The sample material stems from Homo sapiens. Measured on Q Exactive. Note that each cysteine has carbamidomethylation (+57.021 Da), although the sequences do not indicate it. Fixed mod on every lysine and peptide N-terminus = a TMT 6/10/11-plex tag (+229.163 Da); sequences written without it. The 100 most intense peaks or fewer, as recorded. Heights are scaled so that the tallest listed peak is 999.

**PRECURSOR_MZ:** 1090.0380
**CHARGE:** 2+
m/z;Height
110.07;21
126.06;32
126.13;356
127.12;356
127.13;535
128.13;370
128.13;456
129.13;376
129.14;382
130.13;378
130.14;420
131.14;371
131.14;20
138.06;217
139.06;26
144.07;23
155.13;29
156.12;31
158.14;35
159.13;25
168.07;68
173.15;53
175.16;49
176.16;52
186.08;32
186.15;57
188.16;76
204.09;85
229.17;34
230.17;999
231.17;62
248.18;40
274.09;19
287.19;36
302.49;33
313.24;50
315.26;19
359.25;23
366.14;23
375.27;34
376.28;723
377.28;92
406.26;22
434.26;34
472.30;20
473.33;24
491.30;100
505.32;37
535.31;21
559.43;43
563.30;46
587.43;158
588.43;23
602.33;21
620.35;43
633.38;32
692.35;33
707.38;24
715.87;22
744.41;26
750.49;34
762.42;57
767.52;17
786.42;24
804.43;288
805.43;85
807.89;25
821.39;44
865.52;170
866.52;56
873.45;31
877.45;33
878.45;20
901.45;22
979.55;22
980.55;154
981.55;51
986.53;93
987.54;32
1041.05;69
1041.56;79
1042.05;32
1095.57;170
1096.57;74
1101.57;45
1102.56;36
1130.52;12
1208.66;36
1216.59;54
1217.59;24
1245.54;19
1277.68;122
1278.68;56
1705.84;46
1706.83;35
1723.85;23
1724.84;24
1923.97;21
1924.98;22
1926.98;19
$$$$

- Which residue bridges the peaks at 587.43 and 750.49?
  Subtraction gives 163.06, which matches the residue mass of tyrosine (Y) (163.06).

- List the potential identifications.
  KYDDDIS(+79.97)PSEDK, confident

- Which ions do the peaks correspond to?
  - 230.17: intact tag
- 376.28: y1
- 127.13: tag reporter
- 128.13: tag reporter
- 130.14: tag reporter
- 129.14: tag reporter
- 130.13: tag reporter
- 129.13: tag reporter
- 131.14: tag reporter
- 128.13: tag reporter
- 126.13: tag reporter
- 127.12: tag reporter
- 804.43: y5
- 1095.57: b5
- 865.52: b3
- 587.43: b1
- 980.55: b4
- 1277.68: b7-H3PO4
- 491.30: y2
- 986.53: y7-H3PO4
- 377.28: y1 isotope
- 805.43: y5 isotope
- 1041.56: parent-H3PO4^2 isotope
- 1096.57: b5 isotope
- 1041.05: parent-H3PO4^2
- 231.17: intact tag isotope
- 866.52: b3 isotope
- 1278.68: b7-H3PO4 isotope
- 1216.59: y9-H3PO4
- 981.55: b4 isotope
- 1705.84: b11-H3PO4
- 1101.57: y8-H3PO4
- 559.43: a1
- 620.35: y3
- 1208.66: b6
- 1102.56: y8-H3PO4 isotope
- 1706.83: b11-H3PO4 isotope
- 750.49: b2
- 1042.05: parent-H3PO4^2 2nd isotope
- 987.54: y7-H3PO4 isotope
- 873.45: y6-H3PO4
- 786.42: y5-H2O
- 1217.59: y9-H3PO4 isotope
- 707.38: y4
- 359.25: y1-NH3
- 588.43: b1 isotope
- 602.33: y3-H2O
- 131.14: tag reporter

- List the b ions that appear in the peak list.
  b1, b2, b3, b4, b5 and b6.

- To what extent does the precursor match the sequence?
  Theory gives m/z 1090.0424; the error is then -4.0 ppm.

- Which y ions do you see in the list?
  y1, y2, y3, y4 and y5.

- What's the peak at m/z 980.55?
  The peak at m/z 980.55 belongs to b4, i.e. the first 4 residues (KYDD), charge 1+.